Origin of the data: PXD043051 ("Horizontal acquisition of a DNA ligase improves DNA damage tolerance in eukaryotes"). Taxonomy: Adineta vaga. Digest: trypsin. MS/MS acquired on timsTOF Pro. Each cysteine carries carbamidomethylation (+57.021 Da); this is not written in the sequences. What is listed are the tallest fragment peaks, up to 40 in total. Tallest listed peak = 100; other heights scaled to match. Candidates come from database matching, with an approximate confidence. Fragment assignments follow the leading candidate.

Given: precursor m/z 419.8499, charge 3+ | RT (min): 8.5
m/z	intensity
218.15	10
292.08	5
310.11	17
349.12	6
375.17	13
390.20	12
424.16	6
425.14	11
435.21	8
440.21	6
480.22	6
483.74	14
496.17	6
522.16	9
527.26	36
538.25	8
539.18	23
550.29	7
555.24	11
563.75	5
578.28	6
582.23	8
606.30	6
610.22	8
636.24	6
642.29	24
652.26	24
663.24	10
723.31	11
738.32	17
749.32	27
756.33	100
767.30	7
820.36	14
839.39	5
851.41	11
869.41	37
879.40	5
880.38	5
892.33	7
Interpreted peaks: 218.15 = y2 | 390.20 = y4 | 527.26 = y5 | 642.29 = y6 | 756.33 = y7 | 869.41 = y8 | 435.21 = y8^2 | 483.74 = y9^2 | 563.75 = y10^2 | 292.08 = b2 | 738.32 = y7-18 | 851.41 = y8-18 | 555.24 = y10-17^2 | 310.11 = int DHG | 424.16 = int NDHG | 425.14 = int DHGD | 440.21 = int PIND | 480.22 = int INDH
Putative peptide: MCPINDHGDAK, probability 99%
Cleavages seen: 8 of 10 | Neutral mass: 1256.528 Da | Order taken from the database: G8-D9, A10-K11